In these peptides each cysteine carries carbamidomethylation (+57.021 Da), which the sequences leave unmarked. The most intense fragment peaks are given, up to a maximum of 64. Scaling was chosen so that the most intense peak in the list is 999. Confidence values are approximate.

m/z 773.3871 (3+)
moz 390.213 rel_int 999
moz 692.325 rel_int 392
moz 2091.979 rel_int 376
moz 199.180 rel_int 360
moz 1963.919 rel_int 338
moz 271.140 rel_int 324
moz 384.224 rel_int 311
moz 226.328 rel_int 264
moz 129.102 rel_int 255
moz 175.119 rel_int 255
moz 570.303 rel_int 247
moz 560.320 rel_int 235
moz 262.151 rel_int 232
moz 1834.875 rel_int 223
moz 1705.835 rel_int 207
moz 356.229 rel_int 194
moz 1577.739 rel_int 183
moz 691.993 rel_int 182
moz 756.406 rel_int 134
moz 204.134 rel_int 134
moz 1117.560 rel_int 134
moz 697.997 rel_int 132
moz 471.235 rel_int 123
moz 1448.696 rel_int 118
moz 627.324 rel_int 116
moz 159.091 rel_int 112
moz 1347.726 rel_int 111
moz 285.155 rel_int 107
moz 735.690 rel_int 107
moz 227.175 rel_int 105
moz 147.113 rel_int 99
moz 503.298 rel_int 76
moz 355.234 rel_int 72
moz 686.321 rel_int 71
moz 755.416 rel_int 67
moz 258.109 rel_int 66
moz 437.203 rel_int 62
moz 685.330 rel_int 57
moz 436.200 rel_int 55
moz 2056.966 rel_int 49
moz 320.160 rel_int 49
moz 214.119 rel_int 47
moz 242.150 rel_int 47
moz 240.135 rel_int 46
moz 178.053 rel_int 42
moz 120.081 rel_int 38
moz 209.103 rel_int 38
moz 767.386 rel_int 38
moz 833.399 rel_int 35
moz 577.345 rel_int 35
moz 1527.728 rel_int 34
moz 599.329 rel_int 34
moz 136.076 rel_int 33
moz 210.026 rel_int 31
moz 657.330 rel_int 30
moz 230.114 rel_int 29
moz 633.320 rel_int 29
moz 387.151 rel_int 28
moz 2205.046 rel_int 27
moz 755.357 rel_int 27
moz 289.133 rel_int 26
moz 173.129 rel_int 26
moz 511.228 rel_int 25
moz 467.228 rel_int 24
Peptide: LIQEEKETTEQRAEELESR [almost certain, 99%]
Monoisotopic mass: 2317.1397 Da
Explained intensity: 35%
Backbone bonds with an ion: 12 of 18
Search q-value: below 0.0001
Order not shown by the fragments: T8-E10, Q11-R12, A13-E14, E15-E17
Peak labels:
y1: 175.12
y2: 262.15
y5: 633.32
y7: 833.40
y9: 1117.56
y12: 1448.70
y13: 1577.74
y14: 1705.84
y15: 1834.88
y16: 1963.92
y17: 2091.98
y17 3+: 698.00
y18: 2205.05
y18 3+: 735.69
b2: 227.18
b3: 355.23
a2: 199.18
parent-H2O 3+: 767.39
int QEE: 387.15

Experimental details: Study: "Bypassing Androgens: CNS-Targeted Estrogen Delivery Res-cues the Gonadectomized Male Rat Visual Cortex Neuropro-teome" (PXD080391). The sample was obtained from Rattus norvegicus. Visual cortex homogenized in 8 M urea, reduced, alkylated, trypsin digested, C18 cleanup; nanoLC on PepMap Neo C18 with Orbitrap Exploris 480, positive mode, DDA (90 min gradient) and DIA (60 min, variable 8 m/z windows). Recorded for this sample: strain: Brown Norway; material: visual cortex. For digestion, trypsin was used. Data acquired on Orbitrap Exploris 480.